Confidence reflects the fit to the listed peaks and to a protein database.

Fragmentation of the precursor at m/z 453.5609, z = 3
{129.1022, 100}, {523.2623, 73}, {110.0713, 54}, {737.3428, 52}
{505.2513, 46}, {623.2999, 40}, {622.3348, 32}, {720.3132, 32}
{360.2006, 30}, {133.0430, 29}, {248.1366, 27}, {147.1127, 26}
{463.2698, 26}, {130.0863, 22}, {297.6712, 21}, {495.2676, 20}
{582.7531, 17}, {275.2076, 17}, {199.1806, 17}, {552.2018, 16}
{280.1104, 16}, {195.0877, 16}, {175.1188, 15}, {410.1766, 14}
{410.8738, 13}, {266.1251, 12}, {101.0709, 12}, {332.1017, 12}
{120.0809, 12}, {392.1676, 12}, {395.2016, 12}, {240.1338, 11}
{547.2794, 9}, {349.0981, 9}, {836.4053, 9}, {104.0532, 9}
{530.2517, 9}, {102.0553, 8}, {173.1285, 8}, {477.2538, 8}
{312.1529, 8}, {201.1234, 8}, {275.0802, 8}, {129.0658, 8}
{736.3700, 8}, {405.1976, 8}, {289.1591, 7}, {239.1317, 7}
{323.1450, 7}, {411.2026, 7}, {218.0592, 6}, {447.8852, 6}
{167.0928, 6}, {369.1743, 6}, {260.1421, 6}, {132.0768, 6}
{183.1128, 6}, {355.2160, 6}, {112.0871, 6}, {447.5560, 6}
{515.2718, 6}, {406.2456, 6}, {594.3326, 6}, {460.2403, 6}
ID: AGHGSLVNC(+57.02)GMKK
Match probability: 0.99
Modifications: carbamidomethylation on C9 | Elemental formula: C55H95N19O17S2 | Theoretical neutral mass: 1357.6595 Da | Explained intensity: 76% | From protein: 28S rRNA (uridine-N(3))-methyltransferase (Spout1, Q3UHX9) | Protein positions: 202-214 | Observed mass: 1357.661 Da
Fragment annotation:
{129.1022, 100} y1-H2O+, {523.2623, 73} b6+, {110.0713, 54} immonium H, {737.3428, 52} y6+
{505.2513, 46} b6-H2O+, {623.2999, 40} y5+, {622.3348, 32} b7+, {720.3132, 32} y6-NH3+
{360.2006, 30} n/a, {133.0430, 29} immonium C(cam), {248.1366, 27} n/a, {147.1127, 26} y1+
{463.2698, 26} y4+, {130.0863, 22} y1-NH3+, {297.6712, 21} n/a, {495.2676, 20} a6+
{582.7531, 17} n/a, {275.2076, 17} y2+, {199.1806, 17} n/a, {552.2018, 16} n/a
{280.1104, 16} n/a, {195.0877, 16} int GH, {175.1188, 15} n/a, {410.1766, 14} b5+
{410.8738, 13} y11+++, {266.1251, 12} b3+, {101.0709, 12} a2+, {332.1017, 12} int NC(+57.02)G
{120.0809, 12} n/a, {392.1676, 12} b5-H2O+, {395.2016, 12} int HGSL, {240.1338, 11} n/a
{547.2794, 9} y10++, {349.0981, 9} int C(+57.02)GM, {836.4053, 9} y7+, {104.0532, 9} immonium M
{530.2517, 9} n/a, {102.0553, 8} n/a, {173.1285, 8} int SL-CO, {477.2538, 8} n/a
{312.1529, 8} y5++, {201.1234, 8} int SL, {275.0802, 8} int NC(+57.02), {129.0658, 8} b2+
{736.3700, 8} b8+, {405.1976, 8} n/a, {289.1591, 7} n/a, {239.1317, 7} n/a
{323.1450, 7} b4+, {411.2026, 7} y11+++ iso1, {218.0592, 6} int C(+57.02)G, {447.8852, 6} parent-NH3+++
{167.0928, 6} int GH-CO, {369.1743, 6} y6++, {260.1421, 6} int MK, {132.0768, 6} n/a
{183.1128, 6} int SL-H2O, {355.2160, 6} n/a, {112.0871, 6} n/a, {447.5560, 6} parent-H2O+++
{515.2718, 6} n/a, {406.2456, 6} y3+, {594.3326, 6} a7+, {460.2403, 6} n/a

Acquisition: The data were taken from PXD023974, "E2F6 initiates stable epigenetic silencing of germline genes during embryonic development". Taxon: Mus musculus. The sample: strain: E14TG2a embryonic stem cells; material: nuclear extract; genotype: control (no tagged E2F6); treatment: anti-HA immunoprecipitation. Spectra were acquired on Q Exactive Plus.